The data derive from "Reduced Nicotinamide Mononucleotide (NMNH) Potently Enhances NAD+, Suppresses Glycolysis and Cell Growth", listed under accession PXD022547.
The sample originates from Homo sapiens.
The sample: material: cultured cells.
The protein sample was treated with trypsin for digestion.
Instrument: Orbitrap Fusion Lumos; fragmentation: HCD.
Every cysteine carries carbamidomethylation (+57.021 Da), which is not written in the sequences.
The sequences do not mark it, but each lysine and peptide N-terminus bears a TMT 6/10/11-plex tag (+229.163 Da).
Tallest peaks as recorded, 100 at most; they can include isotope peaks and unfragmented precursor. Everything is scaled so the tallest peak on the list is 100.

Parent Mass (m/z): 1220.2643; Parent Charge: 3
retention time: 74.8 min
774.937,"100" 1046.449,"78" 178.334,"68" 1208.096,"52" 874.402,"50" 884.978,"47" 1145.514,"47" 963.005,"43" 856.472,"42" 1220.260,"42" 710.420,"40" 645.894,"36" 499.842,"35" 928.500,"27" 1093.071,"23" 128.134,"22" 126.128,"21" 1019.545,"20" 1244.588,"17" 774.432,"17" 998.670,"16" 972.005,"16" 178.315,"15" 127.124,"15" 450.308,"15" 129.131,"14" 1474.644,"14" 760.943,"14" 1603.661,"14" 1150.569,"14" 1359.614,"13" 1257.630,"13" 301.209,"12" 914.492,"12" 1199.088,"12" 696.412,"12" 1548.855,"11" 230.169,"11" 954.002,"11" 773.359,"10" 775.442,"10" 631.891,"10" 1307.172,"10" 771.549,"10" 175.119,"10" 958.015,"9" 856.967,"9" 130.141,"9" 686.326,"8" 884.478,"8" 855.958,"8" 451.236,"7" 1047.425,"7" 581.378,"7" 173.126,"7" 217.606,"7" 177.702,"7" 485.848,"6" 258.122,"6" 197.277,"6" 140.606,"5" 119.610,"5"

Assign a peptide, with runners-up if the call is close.
AIKQVYEEEYGSSLEDDVVGDTSGYYQR
Estimated probability: 0.99

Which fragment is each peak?
126.13	reporter ion
127.12	reporter ion
128.13	reporter ion
129.13	reporter ion
130.14	reporter ion
175.12	y1
230.17	tag ion
301.21	b1
450.31	b4^2
499.84	b5^2
581.38	b6^2
645.89	b7^2
686.33	y5
710.42	b8^2
771.55	b3
773.36	y6
774.94	b9^2
775.44	b9^2 iso1
856.47	b10^2
856.97	b10^2 iso1
874.40	y7
884.98	b11^2
928.50	b12^2
963.01	b13-H2O^2
972.01	b13^2
998.67	b5
1019.55	b14-H2O^2
1046.45	y9
1093.07	b15^2
1145.51	y10
1150.57	b16^2
1199.09	b17-H2O^2
1208.10	b17^2
1220.26	precursor^3
1244.59	y11
1257.63	b18^2
1307.17	b19^2
1359.61	y12
1474.64	y13
1548.86	b9
1603.66	y14

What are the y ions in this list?
y1, y5, y6, y7, y9, y10, y11, y12, y13 and y14.

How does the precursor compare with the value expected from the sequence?
The theoretical m/z is 1220.2649, which gives an error of -0.5 ppm.